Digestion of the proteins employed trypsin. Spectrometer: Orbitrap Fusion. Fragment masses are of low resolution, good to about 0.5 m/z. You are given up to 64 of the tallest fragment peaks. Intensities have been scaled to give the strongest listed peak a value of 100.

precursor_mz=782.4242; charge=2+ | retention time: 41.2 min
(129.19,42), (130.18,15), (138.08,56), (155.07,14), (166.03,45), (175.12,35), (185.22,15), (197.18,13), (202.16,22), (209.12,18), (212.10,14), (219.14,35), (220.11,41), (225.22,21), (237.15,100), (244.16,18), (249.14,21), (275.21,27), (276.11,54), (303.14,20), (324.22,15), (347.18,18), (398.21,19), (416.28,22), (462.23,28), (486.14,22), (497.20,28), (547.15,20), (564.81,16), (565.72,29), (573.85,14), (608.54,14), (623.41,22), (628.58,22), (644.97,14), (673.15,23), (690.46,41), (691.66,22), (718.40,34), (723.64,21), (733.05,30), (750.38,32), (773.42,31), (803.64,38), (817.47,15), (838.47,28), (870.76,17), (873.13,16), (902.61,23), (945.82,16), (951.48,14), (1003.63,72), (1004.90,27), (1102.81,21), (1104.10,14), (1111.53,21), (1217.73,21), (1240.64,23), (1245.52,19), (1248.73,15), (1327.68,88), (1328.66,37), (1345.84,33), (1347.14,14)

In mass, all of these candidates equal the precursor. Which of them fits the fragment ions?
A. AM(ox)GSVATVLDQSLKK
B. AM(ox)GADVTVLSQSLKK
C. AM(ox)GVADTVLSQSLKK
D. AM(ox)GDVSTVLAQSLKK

Answer B: AM(ox)GADVTVLSQSLKK.

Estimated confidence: 0.99
Peak assignments: 1003.63 [y9]; 276.11 [b3]; 129.19 [y1-H2O]; 690.46 [y6]; 803.64 [y7]; 219.14 [b2]; 1345.84 [y13]; 773.42 [prec-H2O++]; 462.23 [b5]; 275.21 [y2]; 902.61 [y8]; 691.66 [y6 isotope]; 1217.73 [y11]; 1102.81 [y10]; 347.18 [b4]; 644.97 [y12++]